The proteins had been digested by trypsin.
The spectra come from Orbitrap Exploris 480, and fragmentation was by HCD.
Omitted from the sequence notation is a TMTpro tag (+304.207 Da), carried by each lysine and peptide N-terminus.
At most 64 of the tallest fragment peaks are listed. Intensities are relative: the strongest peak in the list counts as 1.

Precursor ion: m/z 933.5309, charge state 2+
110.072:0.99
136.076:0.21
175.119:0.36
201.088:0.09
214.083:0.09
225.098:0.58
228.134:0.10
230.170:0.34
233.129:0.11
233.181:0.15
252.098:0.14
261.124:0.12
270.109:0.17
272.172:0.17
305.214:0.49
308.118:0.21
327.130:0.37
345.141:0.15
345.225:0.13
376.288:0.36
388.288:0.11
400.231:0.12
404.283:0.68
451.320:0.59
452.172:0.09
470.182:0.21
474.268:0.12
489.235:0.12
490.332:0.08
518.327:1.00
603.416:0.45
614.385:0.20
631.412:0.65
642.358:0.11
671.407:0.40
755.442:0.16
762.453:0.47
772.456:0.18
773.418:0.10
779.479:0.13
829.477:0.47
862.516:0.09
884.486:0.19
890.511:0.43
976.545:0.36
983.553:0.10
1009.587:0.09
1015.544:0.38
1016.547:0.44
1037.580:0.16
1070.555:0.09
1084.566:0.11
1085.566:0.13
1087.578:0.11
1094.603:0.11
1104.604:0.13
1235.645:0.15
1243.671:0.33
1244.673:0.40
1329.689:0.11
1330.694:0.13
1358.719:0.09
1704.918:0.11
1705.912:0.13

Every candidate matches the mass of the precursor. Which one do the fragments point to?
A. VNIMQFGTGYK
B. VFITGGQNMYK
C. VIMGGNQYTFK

Choice A, VNIMQFGTGYK. Ion matches (b and y): 15 for A, 3 for B and 5 for C.

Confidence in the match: confident
Fragment annotation: 451.32: y1+, 614.39: y2+, 671.41: y3+, 772.46: y4+, 829.48: y5+, 976.55: y6+, 1104.60: y7+, 1235.65: y8+, 404.28: b1+, 518.33: b2+, 631.41: b3+, 762.45: b4+, 890.51: b5+, 1037.58: b6+, 1094.60: b7+, 1087.58: y7-NH3+, 376.29: a1+, 490.33: a2+, 603.42: a3+, 862.52: a5+, 1009.59: a6+, 228.13: int. NI, 136.08: immonium Y, 305.21: whole tag